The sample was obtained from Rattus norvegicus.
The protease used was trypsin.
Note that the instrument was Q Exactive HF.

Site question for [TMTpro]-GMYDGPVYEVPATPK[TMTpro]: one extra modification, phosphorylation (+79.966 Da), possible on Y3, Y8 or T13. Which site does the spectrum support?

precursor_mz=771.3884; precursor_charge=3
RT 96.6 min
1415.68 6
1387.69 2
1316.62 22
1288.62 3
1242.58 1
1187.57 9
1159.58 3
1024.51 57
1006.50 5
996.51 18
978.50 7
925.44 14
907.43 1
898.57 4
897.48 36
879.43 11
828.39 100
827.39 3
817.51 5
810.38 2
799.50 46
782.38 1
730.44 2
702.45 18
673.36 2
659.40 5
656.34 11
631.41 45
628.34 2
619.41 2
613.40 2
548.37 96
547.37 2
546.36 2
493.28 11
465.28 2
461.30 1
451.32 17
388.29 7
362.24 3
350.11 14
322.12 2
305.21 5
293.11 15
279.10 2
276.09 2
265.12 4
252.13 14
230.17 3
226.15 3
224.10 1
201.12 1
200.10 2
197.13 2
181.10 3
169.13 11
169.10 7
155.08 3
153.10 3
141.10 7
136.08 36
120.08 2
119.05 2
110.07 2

With the modification at T13, the peptide reads [TMTpro]-GMYDGPVYEVPAT[Phospho]PK[TMTpro]. The signal assigned to y5 at 897.48, b8 at 1187.57 and b9 at 1316.62 is compatible with T13 and not with Y8. b5 at 828.39, y5 at 897.48 and b7 at 1024.51 can be explained by T13 but not by Y3.

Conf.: confident
Fragment ions: 136.08 -> Y immonium | 141.10 -> int PA-CO | 155.08 -> int GP | 169.10 -> int PA | 169.13 -> int PV-CO | 197.13 -> int PV | 265.12 -> int YE-CO | 279.10 -> int YD | 293.11 -> int YE | 305.21 -> tag ion | 350.11 -> int PAT[Phospho] | 362.24 -> b1 | 451.32 -> y1 | 465.28 -> a2 | 493.28 -> b2 | 548.37 -> y2 | 628.34 -> a3 | 631.41 -> y3-H3PO4 | 656.34 -> b3 | 702.45 -> y4-H3PO4 | 799.50 -> y5-H3PO4 | 810.38 -> b5-H2O | 828.39 -> b5 | 897.48 -> y5 | 898.57 -> y6-H3PO4 | 907.43 -> b6-H2O | 925.44 -> b6 | 996.51 -> a7 | 1006.50 -> b7-H2O | 1024.51 -> b7 | 1159.58 -> a8 | 1187.57 -> b8 | 1288.62 -> a9 | 1316.62 -> b9 | 1387.69 -> a10 | 1415.68 -> b10